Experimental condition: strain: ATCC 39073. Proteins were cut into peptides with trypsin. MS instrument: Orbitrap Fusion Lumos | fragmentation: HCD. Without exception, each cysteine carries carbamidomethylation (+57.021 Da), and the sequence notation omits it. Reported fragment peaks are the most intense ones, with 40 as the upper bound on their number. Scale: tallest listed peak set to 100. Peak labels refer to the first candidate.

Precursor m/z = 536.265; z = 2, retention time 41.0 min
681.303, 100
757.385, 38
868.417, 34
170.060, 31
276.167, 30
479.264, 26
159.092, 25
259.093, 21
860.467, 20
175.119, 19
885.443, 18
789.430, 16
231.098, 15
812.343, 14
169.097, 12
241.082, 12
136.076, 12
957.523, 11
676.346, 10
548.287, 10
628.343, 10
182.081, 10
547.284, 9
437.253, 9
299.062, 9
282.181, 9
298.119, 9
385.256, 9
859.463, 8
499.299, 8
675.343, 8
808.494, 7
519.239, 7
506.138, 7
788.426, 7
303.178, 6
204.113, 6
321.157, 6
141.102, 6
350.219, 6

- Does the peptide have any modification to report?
  No, none to report.

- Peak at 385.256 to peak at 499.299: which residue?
  gap=114.043; residue=asparagine (N); residue mass=114.043

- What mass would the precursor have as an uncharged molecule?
  Evaluating 2 × (m/z − 1.00728) gives 1070.515 Da.

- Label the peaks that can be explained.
  175.119: y1 +R | 385.256: y3 +PL | 499.299: y4 +N | 628.343: y5 +E | 757.385: y6 +E | 885.443: y7 +Q | 868.417: y7-17 | 298.119: b2-17 | 159.092: imm W

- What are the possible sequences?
  WQEENPLR
Posterior probability: 0.99
Further peaks fit a co-eluting peptide: IPALQGVDTR, charge 2, m/z 535.30; its peaks: 276.167: y2 | 282.181: b3 | 547.284: y5 | 675.343: y6 | 788.426: y7 | 859.463: y8